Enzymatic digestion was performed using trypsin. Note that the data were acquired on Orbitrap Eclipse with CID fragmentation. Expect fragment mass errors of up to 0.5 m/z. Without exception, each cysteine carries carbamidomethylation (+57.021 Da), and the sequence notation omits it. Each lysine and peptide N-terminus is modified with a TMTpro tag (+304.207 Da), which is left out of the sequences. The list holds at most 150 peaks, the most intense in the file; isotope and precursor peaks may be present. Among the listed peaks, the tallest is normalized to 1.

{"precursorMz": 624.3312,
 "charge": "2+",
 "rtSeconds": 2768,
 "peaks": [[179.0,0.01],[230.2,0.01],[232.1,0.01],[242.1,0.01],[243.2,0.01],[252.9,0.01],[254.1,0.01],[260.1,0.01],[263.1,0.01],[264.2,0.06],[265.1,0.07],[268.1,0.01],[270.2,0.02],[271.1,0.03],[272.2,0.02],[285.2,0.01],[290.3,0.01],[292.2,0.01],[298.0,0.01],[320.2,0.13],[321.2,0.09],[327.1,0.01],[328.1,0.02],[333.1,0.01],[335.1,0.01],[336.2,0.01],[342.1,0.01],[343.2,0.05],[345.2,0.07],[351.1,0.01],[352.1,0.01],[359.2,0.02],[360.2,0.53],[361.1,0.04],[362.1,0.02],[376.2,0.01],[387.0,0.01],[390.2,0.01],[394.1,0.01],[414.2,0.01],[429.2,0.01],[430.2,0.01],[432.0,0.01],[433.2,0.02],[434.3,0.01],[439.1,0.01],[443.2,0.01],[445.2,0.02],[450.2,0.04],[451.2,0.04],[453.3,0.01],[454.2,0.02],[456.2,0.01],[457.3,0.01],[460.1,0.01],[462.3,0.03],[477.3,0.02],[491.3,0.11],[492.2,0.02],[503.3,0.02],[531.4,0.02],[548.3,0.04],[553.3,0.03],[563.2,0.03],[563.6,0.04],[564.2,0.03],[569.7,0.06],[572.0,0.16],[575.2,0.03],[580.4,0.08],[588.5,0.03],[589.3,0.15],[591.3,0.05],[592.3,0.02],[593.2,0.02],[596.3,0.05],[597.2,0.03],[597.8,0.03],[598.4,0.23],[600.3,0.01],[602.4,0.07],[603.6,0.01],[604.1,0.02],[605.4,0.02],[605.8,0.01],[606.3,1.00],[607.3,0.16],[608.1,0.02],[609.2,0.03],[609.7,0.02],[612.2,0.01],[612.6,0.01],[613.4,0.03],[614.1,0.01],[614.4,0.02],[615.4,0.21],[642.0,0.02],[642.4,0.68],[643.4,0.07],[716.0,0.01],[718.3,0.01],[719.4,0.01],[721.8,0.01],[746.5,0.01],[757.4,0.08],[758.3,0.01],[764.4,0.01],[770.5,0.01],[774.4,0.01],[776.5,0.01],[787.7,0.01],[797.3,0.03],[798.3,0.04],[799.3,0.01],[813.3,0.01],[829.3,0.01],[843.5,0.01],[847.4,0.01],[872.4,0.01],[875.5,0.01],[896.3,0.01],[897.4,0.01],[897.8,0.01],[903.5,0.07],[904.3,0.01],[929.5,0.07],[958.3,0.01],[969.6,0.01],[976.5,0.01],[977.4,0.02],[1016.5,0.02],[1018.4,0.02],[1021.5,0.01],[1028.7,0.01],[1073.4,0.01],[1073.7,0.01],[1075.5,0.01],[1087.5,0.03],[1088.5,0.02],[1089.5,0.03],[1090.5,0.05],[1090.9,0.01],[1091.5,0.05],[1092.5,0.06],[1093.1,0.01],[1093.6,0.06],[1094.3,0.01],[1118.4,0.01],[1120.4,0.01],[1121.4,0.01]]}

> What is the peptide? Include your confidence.
ADDPAEIGR (99%)

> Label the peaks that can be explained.
y3	345.2
b2	491.3
b2 M+1	492.2
b3-NH3	589.3
b3	606.3
b3 M+1	607.3
precursor-H2O++	615.4
y6	642.4
y6 M+1	643.4
y7	757.4
y7 M+1	758.3
b6	903.5
b6 M+1	904.3

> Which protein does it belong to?
Regulatory protein (KY5_7877c, A0A291QN79), residues 20 to 28.

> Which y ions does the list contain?
y3, y6 and y7.

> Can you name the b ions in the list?
b2, b3 and b6.